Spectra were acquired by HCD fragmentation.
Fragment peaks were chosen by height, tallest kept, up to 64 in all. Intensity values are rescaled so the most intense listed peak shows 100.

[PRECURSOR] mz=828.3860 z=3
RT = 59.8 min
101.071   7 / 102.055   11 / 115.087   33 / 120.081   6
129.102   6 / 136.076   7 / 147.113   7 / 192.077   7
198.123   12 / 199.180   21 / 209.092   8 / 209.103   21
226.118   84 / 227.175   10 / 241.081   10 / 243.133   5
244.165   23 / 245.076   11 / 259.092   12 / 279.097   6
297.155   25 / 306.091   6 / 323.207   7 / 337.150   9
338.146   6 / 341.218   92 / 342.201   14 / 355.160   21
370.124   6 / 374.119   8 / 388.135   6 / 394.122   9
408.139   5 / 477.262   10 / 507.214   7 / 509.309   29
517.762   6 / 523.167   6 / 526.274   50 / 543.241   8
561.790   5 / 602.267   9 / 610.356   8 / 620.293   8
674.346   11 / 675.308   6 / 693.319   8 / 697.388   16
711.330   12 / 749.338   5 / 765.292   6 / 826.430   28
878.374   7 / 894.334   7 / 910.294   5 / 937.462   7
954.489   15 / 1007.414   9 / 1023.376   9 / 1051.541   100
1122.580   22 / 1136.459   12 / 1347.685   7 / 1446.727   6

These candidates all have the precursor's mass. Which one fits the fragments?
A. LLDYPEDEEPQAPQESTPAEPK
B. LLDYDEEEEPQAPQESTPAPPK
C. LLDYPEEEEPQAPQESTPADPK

LLDYDEEEEPQAPQESTPAPPK, candidate B.

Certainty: 99%
What each peak is: 1051.541 is y10; 341.218 is y3; 226.118 is internal PQ; 526.274 is y10²⁺; 509.309 is y5; 826.430 is y8; 297.155 is internal PQA; 244.165 is y2; 1122.580 is y11; 355.160 is internal EPQ; 199.180 is a2; 697.388 is y7; 954.489 is y9; 342.201 is b3; 259.092 is internal EE; 1136.459 is b9; 198.123 is internal PQ-CO; 102.055 is E immonium; 245.076 is internal DE; 674.346 is y13²⁺; 227.175 is b2; 241.081 is internal EE-H2O; 1007.414 is b8; 394.122 is internal DYD; 337.150 is internal EPQ-H2O; 374.119 is internal DEE; 610.356 is y6; 620.293 is b5; 543.241 is internal PQEST; 101.071 is Q immonium; 937.462 is y9-NH3; 147.113 is y1; 878.374 is b7; 323.207 is y3-H2O; 136.076 is Y immonium; 1347.685 is y13; 523.167 is internal DYDE; 388.135 is internal EEE; 370.124 is internal EEE-H2O; 279.097 is internal DY; 129.102 is y1-H2O; 517.762 is y10-NH3²⁺; 749.338 is b6; 408.139 is internal YDE; 561.790 is y11²⁺